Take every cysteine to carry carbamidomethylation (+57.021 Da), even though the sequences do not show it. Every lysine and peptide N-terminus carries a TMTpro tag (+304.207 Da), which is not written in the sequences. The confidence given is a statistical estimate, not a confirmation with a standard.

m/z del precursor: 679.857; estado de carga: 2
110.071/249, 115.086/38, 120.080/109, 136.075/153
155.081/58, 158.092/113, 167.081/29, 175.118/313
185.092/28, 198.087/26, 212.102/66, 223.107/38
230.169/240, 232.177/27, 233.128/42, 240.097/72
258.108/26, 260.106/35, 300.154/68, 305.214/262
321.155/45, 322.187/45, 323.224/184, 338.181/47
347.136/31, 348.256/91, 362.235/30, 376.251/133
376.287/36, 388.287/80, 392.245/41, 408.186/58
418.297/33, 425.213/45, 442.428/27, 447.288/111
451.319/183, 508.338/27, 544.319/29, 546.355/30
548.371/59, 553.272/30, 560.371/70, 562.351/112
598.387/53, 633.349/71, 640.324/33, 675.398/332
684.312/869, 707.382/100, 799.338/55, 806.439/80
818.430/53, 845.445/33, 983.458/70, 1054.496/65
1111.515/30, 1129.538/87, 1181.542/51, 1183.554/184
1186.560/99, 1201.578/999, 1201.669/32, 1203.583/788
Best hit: AALDMQSYR
P(correct): 0.99
Other contenders: none close
Modifications: only the fixed ones
Chemical formula: C52[13C]7H96N14[15N]2O18S
Theoretical neutral mass: 1357.6985 Da
Share of listed intensity explained: 39%
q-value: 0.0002
Organism: Mus musculus
Measured neutral mass: 1357.699 Da
What each peak is: imm(Y) at 136.075, y1-NH3 at 158.092, y1 at 175.118, internal-ALD at 300.154, intact tag at 305.214, y2-NH3 at 321.155, y2 at 338.181, internal-MQS at 347.136, a1 at 348.256, b1 at 376.251, y3-NH3 at 408.186, y3 at 425.213, b2 at 447.288, y4 at 553.272, b3 at 560.371, b4 at 675.398, y5 at 684.312, y6 at 799.338, b5 at 806.439, y8 at 983.458

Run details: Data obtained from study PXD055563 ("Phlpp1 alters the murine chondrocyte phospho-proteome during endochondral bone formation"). Source organism: Mus musculus. Proteins were subjected to digestion with trypsin. The mass spectrometer used for acquisition was Orbitrap Fusion Lumos.